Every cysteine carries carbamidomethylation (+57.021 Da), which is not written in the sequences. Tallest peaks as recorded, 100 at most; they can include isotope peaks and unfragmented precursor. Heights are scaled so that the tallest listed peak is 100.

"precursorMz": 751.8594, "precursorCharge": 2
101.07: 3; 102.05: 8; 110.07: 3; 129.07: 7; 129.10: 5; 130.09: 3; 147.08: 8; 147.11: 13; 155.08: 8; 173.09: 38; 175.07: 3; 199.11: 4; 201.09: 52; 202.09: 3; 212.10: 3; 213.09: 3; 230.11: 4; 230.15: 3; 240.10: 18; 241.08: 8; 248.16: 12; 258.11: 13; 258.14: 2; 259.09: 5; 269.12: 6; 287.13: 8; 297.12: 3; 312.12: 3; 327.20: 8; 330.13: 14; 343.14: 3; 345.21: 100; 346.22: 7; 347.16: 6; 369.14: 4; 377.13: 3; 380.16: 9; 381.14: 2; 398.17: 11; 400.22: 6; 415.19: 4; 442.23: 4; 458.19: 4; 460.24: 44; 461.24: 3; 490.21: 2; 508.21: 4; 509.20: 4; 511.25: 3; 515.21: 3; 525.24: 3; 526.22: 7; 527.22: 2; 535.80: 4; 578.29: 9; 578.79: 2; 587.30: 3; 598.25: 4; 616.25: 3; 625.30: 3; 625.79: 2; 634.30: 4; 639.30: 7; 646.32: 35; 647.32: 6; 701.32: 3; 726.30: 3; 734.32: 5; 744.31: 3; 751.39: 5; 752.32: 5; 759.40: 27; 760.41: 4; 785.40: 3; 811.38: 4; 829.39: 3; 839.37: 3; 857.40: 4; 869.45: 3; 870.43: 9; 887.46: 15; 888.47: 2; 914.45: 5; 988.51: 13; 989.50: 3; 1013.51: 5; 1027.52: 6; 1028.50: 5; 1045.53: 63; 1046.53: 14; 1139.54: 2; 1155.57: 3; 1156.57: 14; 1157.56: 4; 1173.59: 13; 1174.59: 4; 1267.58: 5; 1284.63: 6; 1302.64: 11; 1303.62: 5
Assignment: AEEQGTQLWDPTK
Confidence in the match: very high
Mods: none
Formula: C65H99N17O24
Calculated mass: 1501.7049 Da
Precursor error: -0.4 ppm
Order taken from the database: A1-E2
Peak annotations:
| m/z | ion |
|---|---|
| 101.07 | imm Q |
| 102.05 | imm E |
| 129.10 | y1-H2O |
| 130.09 | y1-NH3 |
| 147.11 | y1 |
| 173.09 | a2 |
| 199.11 | int. PT |
| 201.09 | b2 |
| 212.10 | int. TQ-H2O |
| 213.09 | int. DP |
| 230.11 | int. TQ |
| 230.15 | y2-H2O |
| 240.10 | int. EQ-H2O |
| 241.08 | int. EE-H2O |
| 248.16 | y2 |
| 258.11 | int. EQ |
| 259.09 | int. EE |
| 269.12 | int. QGT-H2O |
| 287.13 | int. QGT |
| 312.12 | b3-H2O |
| 327.20 | y3-H2O |
| 330.13 | b3 |
| 345.21 | y3 |
| 346.22 | y3 iso1 |
| 400.22 | int. GTQL |
| 415.19 | int. LWD |
| 442.23 | y4-H2O |
| 458.19 | b4 |
| 460.24 | y4 |
| 461.24 | y4 iso1 |
| 515.21 | b5 |
| 578.29 | y10-H2O 2+ |
| 578.79 | y10-H2O 2+ iso1 |
| 587.30 | y10 2+ |
| 598.25 | b6-H2O |
| 616.25 | b6 |
| 646.32 | y5 |
| 647.32 | y5 iso1 |
| 726.30 | b7-H2O |
| 744.31 | b7 |
| 759.40 | y6 |
| 760.41 | y6 iso1 |
| 857.40 | b8 |
| 869.45 | y7-H2O |
| 870.43 | y7-NH3 |
| 887.46 | y7 |
| 888.47 | y7 iso1 |
| 988.51 | y8 |
| 1027.52 | y9-H2O |
| 1028.50 | y9-NH3 |
| 1045.53 | y9 |
| 1046.53 | y9 iso1 |
| 1155.57 | y10-H2O |
| 1156.57 | y10-NH3 |
| 1157.56 | y10-NH3 iso1 |
| 1173.59 | y10 |
| 1174.59 | y10 iso1 |
| 1284.63 | y11-H2O |
| 1302.64 | y11 |

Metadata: Experimental condition: run type: standard. The technique used to fragment the peptides was HCD. Source: synthetic peptides.